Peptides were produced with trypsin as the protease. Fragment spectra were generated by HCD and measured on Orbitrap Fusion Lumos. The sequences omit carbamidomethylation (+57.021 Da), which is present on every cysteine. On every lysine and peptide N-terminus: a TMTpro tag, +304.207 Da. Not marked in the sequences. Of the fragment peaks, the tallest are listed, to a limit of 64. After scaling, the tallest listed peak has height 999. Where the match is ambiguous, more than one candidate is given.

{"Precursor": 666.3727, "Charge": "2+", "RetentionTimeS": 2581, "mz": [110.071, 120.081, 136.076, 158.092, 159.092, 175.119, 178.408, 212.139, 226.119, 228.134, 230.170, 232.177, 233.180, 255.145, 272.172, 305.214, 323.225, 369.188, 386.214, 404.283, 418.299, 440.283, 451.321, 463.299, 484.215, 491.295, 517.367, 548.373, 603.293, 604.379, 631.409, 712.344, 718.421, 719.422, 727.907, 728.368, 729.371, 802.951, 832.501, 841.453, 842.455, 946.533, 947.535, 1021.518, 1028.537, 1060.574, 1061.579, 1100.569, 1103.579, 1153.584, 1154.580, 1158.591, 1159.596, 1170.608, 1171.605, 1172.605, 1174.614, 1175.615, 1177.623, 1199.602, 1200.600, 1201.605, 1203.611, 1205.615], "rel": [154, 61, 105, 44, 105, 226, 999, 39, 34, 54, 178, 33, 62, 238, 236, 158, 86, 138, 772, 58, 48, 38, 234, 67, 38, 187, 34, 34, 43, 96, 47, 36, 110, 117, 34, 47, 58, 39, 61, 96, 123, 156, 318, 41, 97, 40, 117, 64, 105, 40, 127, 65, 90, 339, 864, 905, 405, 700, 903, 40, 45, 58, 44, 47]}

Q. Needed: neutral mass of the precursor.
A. 1330.731 Da, where the mass equals 2 times (m/z − 1.00728).

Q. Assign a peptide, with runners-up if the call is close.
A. WLNLDNPR (secure)

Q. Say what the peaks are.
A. 386.214: y3 | 255.145: y2-NH3 | 272.172: y2 | 175.119: y1 | 491.295: b1 | 305.214: whole tag | 946.533: b5 | 369.188: y3-NH3 | 718.421: b3 | 159.092: immonium W | 604.379: b2 | 841.453: y7 | 463.299: a1 | 728.368: y6 | 158.092: y1-NH3 | 1060.574: b6 | 484.215: y4-NH3

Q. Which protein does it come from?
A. N-acetylglucosamine-1-phosphotransferase subunits alpha/beta (GNPTAB, Q3T906), residues 357 to 364.

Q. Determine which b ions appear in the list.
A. b1, b2, b3, b5 and b6.